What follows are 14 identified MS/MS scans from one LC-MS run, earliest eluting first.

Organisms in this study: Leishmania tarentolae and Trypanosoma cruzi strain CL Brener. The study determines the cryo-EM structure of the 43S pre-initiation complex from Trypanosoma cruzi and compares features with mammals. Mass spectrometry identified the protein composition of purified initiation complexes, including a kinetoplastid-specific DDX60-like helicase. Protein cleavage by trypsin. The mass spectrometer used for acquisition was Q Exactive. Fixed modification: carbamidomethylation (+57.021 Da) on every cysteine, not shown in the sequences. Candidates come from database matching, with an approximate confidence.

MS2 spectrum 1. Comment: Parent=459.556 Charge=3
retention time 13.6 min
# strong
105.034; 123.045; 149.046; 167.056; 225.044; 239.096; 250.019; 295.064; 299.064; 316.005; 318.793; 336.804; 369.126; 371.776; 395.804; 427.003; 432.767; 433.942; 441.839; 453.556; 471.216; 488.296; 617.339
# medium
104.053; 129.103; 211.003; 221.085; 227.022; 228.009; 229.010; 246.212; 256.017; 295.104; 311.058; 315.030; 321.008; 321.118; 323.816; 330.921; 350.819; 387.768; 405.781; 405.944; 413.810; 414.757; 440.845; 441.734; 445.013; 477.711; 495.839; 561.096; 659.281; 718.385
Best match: RPGCMGTEGQKR
P(correct): 0.90
Mods: only the fixed ones | Chemical formula: C53H93N21O18S2 | Backbone bonds with an ion: 4 of 11
Annotation: immonium M at 104.053, p-H2O 3+ at 453.556, b4 at 471.216, y4 at 488.296, y5 at 617.339, b6 at 659.281, y6 at 718.385

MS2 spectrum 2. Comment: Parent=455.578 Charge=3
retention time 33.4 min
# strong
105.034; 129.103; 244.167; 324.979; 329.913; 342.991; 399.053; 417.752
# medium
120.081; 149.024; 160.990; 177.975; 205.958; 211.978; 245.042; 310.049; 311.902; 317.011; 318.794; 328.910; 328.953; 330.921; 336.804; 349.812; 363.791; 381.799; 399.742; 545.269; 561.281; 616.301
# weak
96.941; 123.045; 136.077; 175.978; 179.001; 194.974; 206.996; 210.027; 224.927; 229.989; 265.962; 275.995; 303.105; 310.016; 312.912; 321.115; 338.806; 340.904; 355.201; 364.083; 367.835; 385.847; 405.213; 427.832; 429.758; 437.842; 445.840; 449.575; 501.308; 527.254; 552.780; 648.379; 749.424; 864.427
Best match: TRDATATFKEPK
P(correct): 0.90
Mods: none | Chemical formula: C59H97N17O20 | Backbone bonds with an ion: 5 of 11
Annotation: immonium F at 120.081, y1-H2O at 129.103, y2 at 244.167, y3-H2O at 355.201, p-H2O 3+ at 449.575, y4 at 501.308, b5-H2O at 527.254, b5 at 545.269, b10-NH3 2+ at 552.780, b10 2+ at 561.281, b6 at 616.301, y5 at 648.379, y6 at 749.424, b8 at 864.427

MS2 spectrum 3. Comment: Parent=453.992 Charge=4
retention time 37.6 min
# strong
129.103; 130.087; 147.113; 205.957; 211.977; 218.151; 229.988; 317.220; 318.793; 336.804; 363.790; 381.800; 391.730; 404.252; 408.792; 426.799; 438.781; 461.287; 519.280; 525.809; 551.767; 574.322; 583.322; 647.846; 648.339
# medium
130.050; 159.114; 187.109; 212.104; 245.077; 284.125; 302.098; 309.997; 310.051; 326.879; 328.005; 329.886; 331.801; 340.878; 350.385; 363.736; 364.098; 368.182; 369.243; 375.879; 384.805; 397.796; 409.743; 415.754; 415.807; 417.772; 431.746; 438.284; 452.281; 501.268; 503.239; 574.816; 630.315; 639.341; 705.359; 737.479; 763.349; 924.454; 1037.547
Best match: KLKRPNPSEDEDSVAK
P(correct): 0.99
Mods: none | Chemical formula: C76H129N23O28 | Backbone bonds with an ion: 10 of 15
Annotation: y1-H2O at 129.103, y1-NH3 at 130.087, y1 at 147.113, y3 2+ at 159.114, internal SV at 187.109, internal PN at 212.104, y2 at 218.151, internal ED at 245.077, y3 at 317.220, b6 2+ at 369.243, y4 at 404.252, b7 2+ at 417.772, b8-H2O 2+ at 452.281, b8 2+ at 461.287, y5-H2O at 501.268, y5 at 519.280, b9 2+ at 525.809, b10-H2O 2+ at 574.322, b10 2+ at 583.322, y6-H2O at 630.315, b11 2+ at 647.846, b12 2+ at 705.359, b6 at 737.479, y7 at 763.349

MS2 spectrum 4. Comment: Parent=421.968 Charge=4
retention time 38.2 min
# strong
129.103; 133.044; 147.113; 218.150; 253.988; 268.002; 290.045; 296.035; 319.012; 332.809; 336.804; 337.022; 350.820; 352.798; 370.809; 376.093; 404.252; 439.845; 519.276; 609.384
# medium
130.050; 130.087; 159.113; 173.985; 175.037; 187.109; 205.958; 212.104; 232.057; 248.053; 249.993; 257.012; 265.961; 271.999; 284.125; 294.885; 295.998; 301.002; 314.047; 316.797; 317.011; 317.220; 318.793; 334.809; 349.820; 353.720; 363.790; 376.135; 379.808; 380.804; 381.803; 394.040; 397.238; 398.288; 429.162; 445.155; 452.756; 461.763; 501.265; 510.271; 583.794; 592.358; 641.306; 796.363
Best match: LKRPNPSEDEDSVAK
P(correct): 0.99
Mods: none | Chemical formula: C70H117N21O27 | Backbone bonds with an ion: 10 of 14
Annotation: y1-H2O at 129.103, y1-NH3 at 130.087, y1 at 147.113, y3 2+ at 159.113, y2 at 218.150, y3 at 317.220, b6 2+ at 353.720, b7 2+ at 397.238, b3 at 398.288, y4 at 404.252, internal PSED at 429.162, b8-H2O 2+ at 452.756, b8 2+ at 461.763, y5-H2O at 501.265, b9-H2O 2+ at 510.271, y5 at 519.276, b10 2+ at 583.794, b5-NH3 at 592.358, b5 at 609.384, b11 2+ at 641.306

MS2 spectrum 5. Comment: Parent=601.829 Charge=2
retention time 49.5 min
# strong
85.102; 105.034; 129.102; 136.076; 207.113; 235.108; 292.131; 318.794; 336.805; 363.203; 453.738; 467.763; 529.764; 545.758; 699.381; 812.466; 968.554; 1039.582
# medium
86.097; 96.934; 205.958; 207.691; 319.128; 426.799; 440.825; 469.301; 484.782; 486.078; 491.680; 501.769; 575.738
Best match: YAGVISHTVGAK
P(correct): 0.90
Mods: none | Chemical formula: C54H87N15O16 | Backbone bonds with an ion: 4 of 11
Annotation: immonium L/I at 86.097, y1-H2O at 129.102, immonium Y at 136.076, a2 at 207.113, b2 at 235.108, b3 at 292.131, y10 2+ at 484.782, y7 at 699.381, y8 at 812.466, y10 at 968.554

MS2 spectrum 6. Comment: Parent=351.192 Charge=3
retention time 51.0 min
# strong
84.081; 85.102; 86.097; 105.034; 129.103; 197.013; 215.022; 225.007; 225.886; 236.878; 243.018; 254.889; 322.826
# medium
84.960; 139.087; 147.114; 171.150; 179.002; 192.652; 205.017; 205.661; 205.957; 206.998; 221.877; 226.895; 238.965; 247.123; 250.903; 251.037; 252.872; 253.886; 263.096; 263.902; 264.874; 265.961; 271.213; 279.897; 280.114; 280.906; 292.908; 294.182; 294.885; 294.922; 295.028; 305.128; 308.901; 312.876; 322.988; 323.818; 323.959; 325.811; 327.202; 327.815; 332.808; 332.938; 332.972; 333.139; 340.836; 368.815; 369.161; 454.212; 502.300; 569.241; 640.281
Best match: IKAVADCFK
P(correct): 0.90
Mods: only the fixed ones | Chemical formula: C47H78N12O13S | Backbone bonds with an ion: 6 of 8
Annotation: immonium K-NH3 at 84.081, immonium L/I at 86.097, y1-H2O at 129.103, y1 at 147.114, y6 3+ at 247.123, y2 at 294.182, y3 at 454.212, y4 at 569.241, y5 at 640.281

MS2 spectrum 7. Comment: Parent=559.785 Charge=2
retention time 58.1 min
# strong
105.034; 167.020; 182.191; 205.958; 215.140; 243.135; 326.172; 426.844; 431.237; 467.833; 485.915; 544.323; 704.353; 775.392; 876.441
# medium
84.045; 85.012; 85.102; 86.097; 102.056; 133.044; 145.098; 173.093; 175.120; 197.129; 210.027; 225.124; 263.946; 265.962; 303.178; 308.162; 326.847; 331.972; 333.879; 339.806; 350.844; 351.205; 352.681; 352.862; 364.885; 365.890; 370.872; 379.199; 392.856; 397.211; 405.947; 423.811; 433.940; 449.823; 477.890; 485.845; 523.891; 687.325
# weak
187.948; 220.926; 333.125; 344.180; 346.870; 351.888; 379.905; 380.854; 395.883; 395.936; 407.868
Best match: ELTACLQQR
P(correct): 0.90
Also possible: ELTACIQQR, probability 0.10
Mods: only the fixed ones | Chemical formula: C45H79N15O16S | Backbone bonds with an ion: 7 of 8
Annotation (best match): immonium E-H2O at 84.045, immonium L/I at 86.097, a1 at 102.056, immonium C(cam) at 133.044, internal TA-CO at 145.098, internal TA at 173.093, y1 at 175.120, a2 at 215.140, b2-H2O at 225.124, b2 at 243.135, y2 at 303.178, b3-H2O at 326.172, internal TAC at 333.125, b3 at 344.180, y5 2+ at 352.681, b4-H2O at 397.211, y3 at 431.237, y4 at 544.323, y5-NH3 at 687.325, y5 at 704.353, y6 at 775.392, y7 at 876.441

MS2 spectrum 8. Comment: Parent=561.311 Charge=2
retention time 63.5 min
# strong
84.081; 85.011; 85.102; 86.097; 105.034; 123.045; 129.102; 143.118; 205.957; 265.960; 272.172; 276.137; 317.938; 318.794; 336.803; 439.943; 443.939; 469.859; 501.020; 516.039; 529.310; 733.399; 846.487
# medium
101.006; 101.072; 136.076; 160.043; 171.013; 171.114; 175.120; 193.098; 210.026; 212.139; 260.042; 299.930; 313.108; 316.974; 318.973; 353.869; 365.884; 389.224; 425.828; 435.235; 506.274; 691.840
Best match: M(+15.99)KLNIAYPR
P(correct): 0.99
Mods: oxidation on M1 | Chemical formula: C50H84N14O13S | Backbone bonds with an ion: 6 of 8
Annotation: immonium K-NH3 at 84.081, immonium L/I at 86.097, immonium Y at 136.076, y1 at 175.120, b2-CH4SO at 212.139, y2 at 272.172, b2 at 276.137, b3 at 389.224, y3 at 435.235, y4 at 506.274, p-CH4SO 2+ at 529.310, y6 at 733.399, y7 at 846.487

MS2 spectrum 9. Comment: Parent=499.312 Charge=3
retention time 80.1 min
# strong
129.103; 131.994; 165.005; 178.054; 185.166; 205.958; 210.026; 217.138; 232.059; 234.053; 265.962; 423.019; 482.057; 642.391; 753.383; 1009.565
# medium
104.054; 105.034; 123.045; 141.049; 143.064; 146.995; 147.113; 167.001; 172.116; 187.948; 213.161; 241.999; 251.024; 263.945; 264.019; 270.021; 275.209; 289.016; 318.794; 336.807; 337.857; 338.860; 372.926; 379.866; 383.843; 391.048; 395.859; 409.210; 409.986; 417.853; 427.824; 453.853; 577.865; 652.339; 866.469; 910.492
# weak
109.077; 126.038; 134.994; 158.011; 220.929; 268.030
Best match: LVELRAPTELVKK
P(correct): 0.90
Mods: none | Chemical formula: C68H122N18O19 | Backbone bonds with an ion: 5 of 12
Annotation: y1-H2O at 129.103, y1 at 147.113, a2 at 185.166, b2 at 213.161, y2 at 275.209, y10 2+ at 577.865, y11 2+ at 642.391, b9 at 1009.565

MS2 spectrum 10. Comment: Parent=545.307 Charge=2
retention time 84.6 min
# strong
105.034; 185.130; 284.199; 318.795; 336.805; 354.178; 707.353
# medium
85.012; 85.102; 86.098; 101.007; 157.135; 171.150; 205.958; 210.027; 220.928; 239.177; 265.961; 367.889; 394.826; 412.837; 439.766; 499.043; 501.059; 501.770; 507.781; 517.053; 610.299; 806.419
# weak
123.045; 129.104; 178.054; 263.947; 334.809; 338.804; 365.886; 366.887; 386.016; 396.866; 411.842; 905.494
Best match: LAVVPGSSFGR
P(correct): 0.90
Mods: none | Chemical formula: C49H80N14O14 | Backbone bonds with an ion: 4 of 10
Annotation: immonium L/I at 86.098, a2 at 157.135, b2 at 185.130, b3 at 284.199, y7 2+ at 354.178, y6 at 610.299, y7 at 707.353, y8 at 806.419, y9 at 905.494

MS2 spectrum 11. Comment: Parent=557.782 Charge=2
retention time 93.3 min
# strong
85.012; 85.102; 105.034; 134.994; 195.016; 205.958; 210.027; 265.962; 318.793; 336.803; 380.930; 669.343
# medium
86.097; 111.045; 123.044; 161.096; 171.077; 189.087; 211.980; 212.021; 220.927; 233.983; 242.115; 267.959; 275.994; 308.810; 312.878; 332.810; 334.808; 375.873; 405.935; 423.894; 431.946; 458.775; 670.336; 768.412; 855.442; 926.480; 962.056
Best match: STASVLSYMR
P(correct): 0.90
Mods: none | Chemical formula: C47H79N13O16S | Backbone bonds with an ion: 4 of 9
Annotation: immonium L/I at 86.097, b2-H2O at 171.077, b2 at 189.087, b3-H2O at 242.115, y5 at 669.343, y6 at 768.412, y7 at 855.442, y8 at 926.480

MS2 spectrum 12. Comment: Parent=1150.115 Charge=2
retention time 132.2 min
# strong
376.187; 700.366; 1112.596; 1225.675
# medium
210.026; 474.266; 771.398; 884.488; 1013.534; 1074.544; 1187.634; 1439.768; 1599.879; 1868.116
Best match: IFDLENKDVIVELAPEAQQK
P(correct): 0.90
Mods: none | Chemical formula: C103H167N25O34 | Backbone bonds with an ion: 9 of 19
Annotation: b3 at 376.187, y4 at 474.266, y6 at 700.366, y7 at 771.398, y8 at 884.488, y9 at 1013.534, b9 at 1074.544, y10 at 1112.596, b10 at 1187.634, y11 at 1225.675, y13 at 1439.768, b14 at 1599.879

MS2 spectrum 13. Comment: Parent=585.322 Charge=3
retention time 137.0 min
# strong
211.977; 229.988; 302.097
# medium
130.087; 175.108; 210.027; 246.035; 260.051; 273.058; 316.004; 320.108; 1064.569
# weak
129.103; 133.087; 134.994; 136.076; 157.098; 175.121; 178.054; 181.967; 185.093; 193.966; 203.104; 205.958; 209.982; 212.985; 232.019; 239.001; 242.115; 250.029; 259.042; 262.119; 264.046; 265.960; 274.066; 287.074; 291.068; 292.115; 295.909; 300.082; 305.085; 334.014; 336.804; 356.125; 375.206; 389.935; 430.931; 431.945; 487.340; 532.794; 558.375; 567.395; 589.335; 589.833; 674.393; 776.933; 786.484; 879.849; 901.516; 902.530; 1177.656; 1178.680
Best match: TTGFGLIYDDLAALKR
P(correct): 0.90
Mods: none | Chemical formula: C80H128N20O24 | Backbone bonds with an ion: 9 of 15
Annotation: immonium Y at 136.076, a2 at 175.108, y1 at 175.121, b2-H2O at 185.093, b2 at 203.104, b3-H2O at 242.115, y4 at 487.340, y9 2+ at 532.794, y5 at 558.375, y10 2+ at 589.335, y10 2+ M+1 at 589.833, y12 2+ at 674.393, y7 at 786.484, y8 at 901.516, y9 at 1064.569, y10 at 1177.656

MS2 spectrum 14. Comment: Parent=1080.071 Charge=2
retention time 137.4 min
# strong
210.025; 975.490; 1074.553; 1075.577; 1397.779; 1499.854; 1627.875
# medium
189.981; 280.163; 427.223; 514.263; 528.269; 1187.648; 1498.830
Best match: FSPSLETPLIVSGGWDNLVK
P(correct): 0.90
Mods: none | Chemical formula: C100H155N23O30 | Backbone bonds with an ion: 6 of 19
Annotation: internal PSLE at 427.223, b5-H2O at 514.263, internal PSLET at 528.269, y9 at 975.490, y10 at 1074.553, y11 at 1187.648, y13 at 1397.779, y14 at 1498.830, y15 at 1627.875